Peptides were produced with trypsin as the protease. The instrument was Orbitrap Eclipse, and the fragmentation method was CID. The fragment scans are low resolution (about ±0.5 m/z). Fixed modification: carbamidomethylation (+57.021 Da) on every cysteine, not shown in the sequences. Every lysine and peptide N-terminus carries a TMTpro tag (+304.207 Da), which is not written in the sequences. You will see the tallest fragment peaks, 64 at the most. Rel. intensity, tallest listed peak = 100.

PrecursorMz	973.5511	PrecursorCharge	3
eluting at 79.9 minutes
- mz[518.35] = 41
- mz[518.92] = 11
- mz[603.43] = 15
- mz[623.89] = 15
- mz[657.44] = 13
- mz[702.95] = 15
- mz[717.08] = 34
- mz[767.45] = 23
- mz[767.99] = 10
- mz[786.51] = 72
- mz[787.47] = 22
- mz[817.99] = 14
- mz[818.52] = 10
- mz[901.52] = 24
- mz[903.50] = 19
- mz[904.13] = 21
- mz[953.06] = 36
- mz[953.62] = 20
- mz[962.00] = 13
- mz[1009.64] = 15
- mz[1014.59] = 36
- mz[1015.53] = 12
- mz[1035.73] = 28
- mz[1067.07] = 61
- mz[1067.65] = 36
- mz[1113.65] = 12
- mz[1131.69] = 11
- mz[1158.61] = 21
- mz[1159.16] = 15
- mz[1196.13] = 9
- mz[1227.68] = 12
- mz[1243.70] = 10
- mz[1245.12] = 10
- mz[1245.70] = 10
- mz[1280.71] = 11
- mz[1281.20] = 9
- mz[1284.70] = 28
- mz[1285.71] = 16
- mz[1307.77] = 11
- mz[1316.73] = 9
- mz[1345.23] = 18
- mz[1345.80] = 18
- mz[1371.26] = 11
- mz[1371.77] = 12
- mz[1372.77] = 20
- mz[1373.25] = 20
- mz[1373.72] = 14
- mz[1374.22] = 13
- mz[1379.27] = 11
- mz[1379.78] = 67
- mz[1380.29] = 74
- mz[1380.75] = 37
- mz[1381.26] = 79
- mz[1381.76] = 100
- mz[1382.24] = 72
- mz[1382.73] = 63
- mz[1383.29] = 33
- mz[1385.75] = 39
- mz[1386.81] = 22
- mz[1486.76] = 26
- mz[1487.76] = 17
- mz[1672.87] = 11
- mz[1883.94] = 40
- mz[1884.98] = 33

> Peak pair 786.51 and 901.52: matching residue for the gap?
gap=115.01; residue=aspartate (D); residue mass=115.03

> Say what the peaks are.
b5^2 at 518.35 | b4 at 603.43 | b7^2 at 623.89 | y6 at 657.44 | b8^2 at 717.08 | b9^2 at 767.45 | y7 at 786.51 | y7+i at 787.47 | b10^2 at 817.99 | y8 at 901.52 | b12^2 at 903.50 | b13^2 at 953.06 | b14^2 at 1009.64 | y9 at 1014.59 | y9+i at 1015.53 | b5 at 1035.73 | b15^2 at 1067.07 | y10 at 1113.65 | b16^2 at 1131.69 | y18^2 at 1158.61 | b17^2 at 1196.13 | y11 at 1227.68 | y20^2 at 1243.70 | b18^2 at 1245.12 | b19^2 at 1280.71 | y12 at 1284.70 | y12+i at 1285.71 | b21^2 at 1373.25 | y13 at 1385.75 | y13+i at 1386.81 | y14 at 1486.76 | y14+i at 1487.76 | y15 at 1672.87 | y17 at 1883.94 | y17+i at 1884.98

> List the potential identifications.
GAGIKPNWTTGNVIDEQVAAIR (0.99)

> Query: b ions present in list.
b4, b5, b7, b8, b9, b10, b12, b13, b14, b15, b16, b17, b18, b19 and b21.

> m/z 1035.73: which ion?
m/z 1035.73: b5, the first 5 residues (GAGIK), charge 1+.